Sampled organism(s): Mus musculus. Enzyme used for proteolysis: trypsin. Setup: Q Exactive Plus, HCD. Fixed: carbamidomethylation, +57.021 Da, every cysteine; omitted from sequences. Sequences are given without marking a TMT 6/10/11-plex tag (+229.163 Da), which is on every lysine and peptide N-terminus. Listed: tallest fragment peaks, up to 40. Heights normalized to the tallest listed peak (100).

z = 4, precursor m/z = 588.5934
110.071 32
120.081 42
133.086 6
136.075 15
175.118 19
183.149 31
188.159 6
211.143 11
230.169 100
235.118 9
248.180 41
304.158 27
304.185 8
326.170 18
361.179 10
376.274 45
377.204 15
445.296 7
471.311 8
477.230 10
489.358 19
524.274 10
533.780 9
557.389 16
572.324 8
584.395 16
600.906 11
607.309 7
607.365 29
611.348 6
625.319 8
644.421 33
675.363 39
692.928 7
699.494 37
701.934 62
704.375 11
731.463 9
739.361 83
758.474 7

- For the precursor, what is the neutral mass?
  Subtract 1.00728 from the m/z and multiply the result by 4: 2350.344 Da.

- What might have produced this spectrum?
  M[+15.9949]FTNPLDSSGKPLLK (firm)

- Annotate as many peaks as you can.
  120.081 = Imm-F; 183.149 = PL-CO internal; 211.143 = PL internal; 230.169 = whole tag; 326.170 = PLD internal; 376.274 = y1; 377.204 = b1; 489.358 = y2; 524.274 = b2; 557.389 = y6 2+; 600.906 = y7 2+; 607.309 = b3-H2O; 625.319 = b3; 644.421 = y8 2+; 675.363 = b4-CH4SO; 692.928 = y9-H2O 2+; 699.494 = y4; 701.934 = y9 2+; 739.361 = b4; 758.474 = y10 2+